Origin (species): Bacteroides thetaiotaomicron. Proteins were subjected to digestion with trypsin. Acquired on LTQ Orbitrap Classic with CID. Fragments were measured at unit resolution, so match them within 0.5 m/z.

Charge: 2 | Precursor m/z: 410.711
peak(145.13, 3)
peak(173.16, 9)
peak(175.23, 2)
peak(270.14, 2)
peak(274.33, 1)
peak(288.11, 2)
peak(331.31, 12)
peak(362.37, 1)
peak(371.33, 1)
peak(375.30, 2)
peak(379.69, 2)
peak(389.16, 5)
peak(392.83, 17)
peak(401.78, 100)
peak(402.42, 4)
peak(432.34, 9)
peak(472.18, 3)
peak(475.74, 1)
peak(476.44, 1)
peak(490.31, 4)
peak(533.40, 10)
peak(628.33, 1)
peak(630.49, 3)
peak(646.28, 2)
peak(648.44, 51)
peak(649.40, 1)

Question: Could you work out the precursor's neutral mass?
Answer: 819.407 Da, where the mass equals 2 times (m/z − 1.00728).

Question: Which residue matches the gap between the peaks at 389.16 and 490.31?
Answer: The gap is 101.15, which matches threonine (T), residue mass 101.05.

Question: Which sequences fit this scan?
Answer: ATDTTGVR
Match confidence: very strong, 99%

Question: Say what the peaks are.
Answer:
175.23,y1
274.33,y2
331.31,y3
432.34,y4
533.40,y5
648.44,y6
375.30,y7^2
173.16,b2
288.11,b3
389.16,b4
490.31,b5
646.28,b7
630.49,y6-18
270.14,b3-18
472.18,b5-18
628.33,b7-18
145.13,a2
401.78,parent-18^2
649.40,y6 M+1